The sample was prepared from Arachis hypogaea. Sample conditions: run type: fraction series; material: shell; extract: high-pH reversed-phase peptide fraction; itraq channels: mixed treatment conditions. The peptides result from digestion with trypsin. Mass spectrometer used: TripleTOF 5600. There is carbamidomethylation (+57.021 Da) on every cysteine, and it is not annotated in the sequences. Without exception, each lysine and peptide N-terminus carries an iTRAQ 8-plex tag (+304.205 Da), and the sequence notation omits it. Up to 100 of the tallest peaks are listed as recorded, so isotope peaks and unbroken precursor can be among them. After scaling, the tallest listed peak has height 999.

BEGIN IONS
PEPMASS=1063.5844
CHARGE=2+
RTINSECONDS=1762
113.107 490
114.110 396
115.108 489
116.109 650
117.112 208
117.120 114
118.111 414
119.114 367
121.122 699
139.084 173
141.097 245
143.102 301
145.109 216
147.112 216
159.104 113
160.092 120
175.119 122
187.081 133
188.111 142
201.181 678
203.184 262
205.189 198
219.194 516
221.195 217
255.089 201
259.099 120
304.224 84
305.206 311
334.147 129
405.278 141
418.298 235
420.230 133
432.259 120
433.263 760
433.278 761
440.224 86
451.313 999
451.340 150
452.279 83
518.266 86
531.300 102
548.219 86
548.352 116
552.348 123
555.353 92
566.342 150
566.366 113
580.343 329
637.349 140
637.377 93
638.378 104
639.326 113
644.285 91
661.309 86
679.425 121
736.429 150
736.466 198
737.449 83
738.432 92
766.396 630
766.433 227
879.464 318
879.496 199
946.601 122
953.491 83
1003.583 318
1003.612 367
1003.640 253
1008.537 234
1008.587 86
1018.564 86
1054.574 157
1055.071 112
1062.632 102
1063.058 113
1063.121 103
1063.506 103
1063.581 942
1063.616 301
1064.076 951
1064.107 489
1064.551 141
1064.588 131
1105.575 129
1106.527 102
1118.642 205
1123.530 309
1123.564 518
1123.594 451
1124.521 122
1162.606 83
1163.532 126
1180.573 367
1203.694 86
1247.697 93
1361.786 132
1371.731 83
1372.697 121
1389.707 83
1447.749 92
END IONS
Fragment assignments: 451.313 is y1 +K | 566.342 is y2 +D | 679.425 is y3 +I | 736.466 is y4 +G | 946.601 is y6 +PL | 1003.612 is y7 +G | 1118.642 is y8 +D | 1247.697 is y9 +E | 433.278 is b1 +Q | 580.343 is b2 +F | 637.349 is b3 +G | 766.396 is b4 +E | 879.496 is b5 +I | 1008.537 is b6 +E | 1123.564 is b7 +D | 1180.573 is b8 +G | 1447.749 is b11 +PLG | 1106.527 is b7-NH3 | 1163.532 is b8-NH3 | 1372.697 is b10-H2O | 405.278 is a1 | 552.348 is a2 | 1054.574 is parent-H2O^2+ | 113.107 is tag reporter | 114.110 is tag reporter | 115.108 is tag reporter | 116.109 is tag reporter | 117.112 is tag reporter | 117.120 is tag reporter | 118.111 is tag reporter | 119.114 is tag reporter | 121.122 is tag reporter | 1055.071 is parent-H2O^2+ isotope
Call: QFGEIEDGPLGIDK (99%)
Formula: C81[13C]14H152N22[15N]2O30
Error: +1.2 ppm
Cleavages seen: 12 of 13
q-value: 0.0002
Source protein: RRM domain-containing protein (Ahy_A07g031546, A0A445C4D6)
Protein's organism: Arachis hypogaea